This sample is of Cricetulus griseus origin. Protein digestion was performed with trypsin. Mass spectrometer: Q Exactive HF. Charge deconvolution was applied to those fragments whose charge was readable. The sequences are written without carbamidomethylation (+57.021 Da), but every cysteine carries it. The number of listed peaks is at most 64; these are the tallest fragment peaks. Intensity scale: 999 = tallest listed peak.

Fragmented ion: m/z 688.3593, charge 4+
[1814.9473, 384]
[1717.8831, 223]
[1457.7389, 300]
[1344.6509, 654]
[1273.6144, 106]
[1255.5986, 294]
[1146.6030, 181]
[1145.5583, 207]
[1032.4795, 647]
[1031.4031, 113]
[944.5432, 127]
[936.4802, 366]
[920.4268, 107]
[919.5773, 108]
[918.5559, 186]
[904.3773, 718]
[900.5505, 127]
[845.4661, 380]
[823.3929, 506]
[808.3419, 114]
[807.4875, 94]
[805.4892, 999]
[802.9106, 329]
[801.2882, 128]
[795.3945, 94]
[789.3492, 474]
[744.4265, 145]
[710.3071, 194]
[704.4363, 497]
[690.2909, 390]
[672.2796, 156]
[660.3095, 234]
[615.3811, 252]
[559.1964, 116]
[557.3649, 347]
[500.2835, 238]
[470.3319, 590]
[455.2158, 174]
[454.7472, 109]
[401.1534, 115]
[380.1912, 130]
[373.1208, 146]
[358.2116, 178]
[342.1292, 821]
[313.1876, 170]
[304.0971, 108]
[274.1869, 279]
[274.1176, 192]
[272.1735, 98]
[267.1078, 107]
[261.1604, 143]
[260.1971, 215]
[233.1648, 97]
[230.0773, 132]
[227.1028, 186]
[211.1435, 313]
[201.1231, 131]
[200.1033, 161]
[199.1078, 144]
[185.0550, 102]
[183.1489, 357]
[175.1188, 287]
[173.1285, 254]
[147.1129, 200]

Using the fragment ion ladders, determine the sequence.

Precursor: m/z 688.3593; charge: 4+; neutral mass: 2749.408 Da.

For the y series, read from the C-terminus and start from water plus a proton (19.018):
y1 175.1188: +156.1010 = R
y2 274.1869: +99.0681 = V
y4 500.2835: +226.0966 = a gap that fits E + P (order open)
y5 660.3095: +160.0260 = C(+57.02)
y6 789.3492: +129.0397 = E
y7 904.3773: +115.0281 = D
y8 1032.4795: +128.1022 = K
y9 1145.5583: +113.0788 = L/I
y10 1273.6144: +128.0561 = Q
y11 1344.6509: +71.0365 = A
y12 1457.7389: +113.0880 = L/I
y14 1717.8831: +260.1442 = a gap that fits F + L/I (order open)
y15 1814.9473: +97.0642 = P
Final y -> MH+: 935.47 = a stretch of undetermined residues

b ions, from the N-terminus, starting at a proton (1.007):
b2 230.0773: +229.0700 = a gap that fits D + N (order open)
b? 710.3071: +480.2298 = a stretch of undetermined residues
b? 823.3929: +113.0858 = L/I
b? 936.4802: +113.0873 = L/I
b? 1146.6030: +210.1228 = a gap that fits L/I + P (order open)

Across the two ladders, b 1146.6030 to the complement of y 1717.8831: 113.06 = L/I
Across the two ladders, b 1146.6030 to the complement of y 1457.7389: 147.08 = F

Combined: [229.0700][480.2298]LLPLFLAQLKDEC[226.0966]VR. These steps give only the mass of each gap. Each L may be isoleucine.

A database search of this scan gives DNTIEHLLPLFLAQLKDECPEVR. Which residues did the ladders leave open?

229.0700: DN, 229.070 by calculation
480.2298: TIEH, 480.233 by calculation
226.0966: PE, 226.095 by calculation
Whole peptide: calculated 2749.411 Da, measured 2749.408.

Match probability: 99%
Ion assignments: 175.1188 = y1, 274.1869 = y2, 500.2835 = y4, 660.3095 = y5, 789.3492 = y6, 904.3773 = y7, 1032.4795 = y8, 1145.5583 = y9, 1273.6144 = y10, 1344.6509 = y11, 1457.7389 = y12, 802.9106 = y13++, 1717.8831 = y14, 1814.9473 = y15, 230.0773 = b2, 710.3071 = b6, 823.3929 = b7, 936.4802 = b8, 1146.6030 = b10, 1255.5986 = y10-H2O, 795.3945 = a7, 183.1489 = internal-LP-CO, 199.1078 = internal-PE-CO, 200.1033 = internal-AQ, 211.1435 = internal-LP, 227.1028 = internal-PE, 233.1648 = internal-LF-CO, 261.1604 = internal-LF, 267.1078 = internal-EH, 313.1876 = internal-LAQ, 358.2116 = internal-PLF, 380.1912 = internal-IEH